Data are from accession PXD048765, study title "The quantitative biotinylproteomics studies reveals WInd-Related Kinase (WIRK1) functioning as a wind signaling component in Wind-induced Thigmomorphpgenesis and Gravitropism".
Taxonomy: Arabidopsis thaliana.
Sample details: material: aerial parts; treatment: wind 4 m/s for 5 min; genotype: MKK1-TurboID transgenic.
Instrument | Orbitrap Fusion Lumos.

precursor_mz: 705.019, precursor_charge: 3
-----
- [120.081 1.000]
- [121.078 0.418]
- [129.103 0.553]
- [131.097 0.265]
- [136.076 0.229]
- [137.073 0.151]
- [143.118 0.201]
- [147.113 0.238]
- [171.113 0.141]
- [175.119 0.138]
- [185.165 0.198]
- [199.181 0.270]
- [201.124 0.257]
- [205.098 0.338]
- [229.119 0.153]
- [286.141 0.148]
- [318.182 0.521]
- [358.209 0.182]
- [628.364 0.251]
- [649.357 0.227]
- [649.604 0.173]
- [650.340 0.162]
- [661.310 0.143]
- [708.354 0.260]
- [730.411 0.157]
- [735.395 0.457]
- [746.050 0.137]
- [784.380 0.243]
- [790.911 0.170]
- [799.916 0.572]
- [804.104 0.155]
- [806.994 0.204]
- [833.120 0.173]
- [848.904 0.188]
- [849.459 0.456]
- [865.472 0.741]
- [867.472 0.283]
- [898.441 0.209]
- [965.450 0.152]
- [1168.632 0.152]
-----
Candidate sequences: {"FGIVEGLMTTVHSITAT(ph)QK": 0.70, "FGIVEGLMTTVHSIT(ph)ATQK": 0.20, "FGIVEGLMTTVHS(ph)ITATQK": 0.10}
Too few site-determining ions to place the modification firmly.
Observed mass: 2112.035 Da
What each peak is under the best match:
120.081 → Imm-F
129.103 → y1-H2O
143.118 → int GI-CO
147.113 → y1
171.113 → int GI
201.124 → int TV
205.098 → b2
229.119 → int VE
286.141 → int VEG
318.182 → b3
358.209 → y3-H3PO4
650.340 → y12-H3PO4^2+
730.411 → y7-H3PO4
735.395 → y14-H3PO4^2+
784.380 → y14^2+
799.916 → y15-H3PO4^2+
848.904 → y15^2+
867.472 → y8-H3PO4
898.441 → y16^2+
965.450 → y8
1168.632 → y11-H3PO4